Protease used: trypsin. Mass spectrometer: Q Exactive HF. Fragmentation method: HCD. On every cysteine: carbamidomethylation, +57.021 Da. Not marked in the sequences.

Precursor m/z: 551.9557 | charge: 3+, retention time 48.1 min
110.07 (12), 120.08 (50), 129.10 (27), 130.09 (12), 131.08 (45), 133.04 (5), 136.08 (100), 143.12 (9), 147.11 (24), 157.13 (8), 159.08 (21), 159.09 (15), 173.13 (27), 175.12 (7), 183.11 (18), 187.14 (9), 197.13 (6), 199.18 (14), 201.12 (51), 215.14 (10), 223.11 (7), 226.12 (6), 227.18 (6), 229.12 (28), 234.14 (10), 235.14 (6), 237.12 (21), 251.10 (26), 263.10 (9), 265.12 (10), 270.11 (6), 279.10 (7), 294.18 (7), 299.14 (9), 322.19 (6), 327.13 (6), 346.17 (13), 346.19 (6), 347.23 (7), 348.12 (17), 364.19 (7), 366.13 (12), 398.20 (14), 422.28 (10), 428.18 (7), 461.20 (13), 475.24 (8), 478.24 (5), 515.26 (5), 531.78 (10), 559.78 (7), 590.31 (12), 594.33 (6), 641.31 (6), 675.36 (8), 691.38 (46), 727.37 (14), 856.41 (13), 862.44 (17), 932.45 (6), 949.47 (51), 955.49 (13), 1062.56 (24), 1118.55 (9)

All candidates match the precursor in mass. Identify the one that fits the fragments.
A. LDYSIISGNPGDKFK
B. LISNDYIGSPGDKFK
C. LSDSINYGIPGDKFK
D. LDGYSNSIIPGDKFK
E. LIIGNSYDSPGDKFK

Answer: A, LDYSIISGNPGDKFK. Matched b and y ions per candidate: 12 for A, 7 for B, 8 for C, 7 for D and 7 for E.

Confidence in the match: 99%
Matched peaks:
147.11  y1+
294.18  y2+
422.28  y3+
594.33  y5+
691.38  y6+
346.19  y6++
862.44  y8+
949.47  y9+
475.24  y9++
1062.56  y10+
531.78  y10++
229.12  b2+
129.10  y1-H2O+
130.09  y1-NH3+
932.45  y9-NH3+
461.20  b4-H2O+
201.12  a2+
364.19  a3+
199.18  internal-II-CO
223.11  internal-YS-CO
227.18  internal-II
251.10  internal-YS
270.11  internal-PGD
279.10  internal-DY
348.12  internal-DYS-H2O
366.13  internal-DYS
398.20  internal-PGDK
120.08  imm(F)
136.08  imm(Y)
Apparently also in the isolation window: SALTYYVEHGADLSK [z=3] - b2+ 159.08, y2+ 234.14, y3+ 347.23, y6+ 590.31, y7+ 727.37, y8+ 856.41, y9+ 955.49, y10+ 1118.55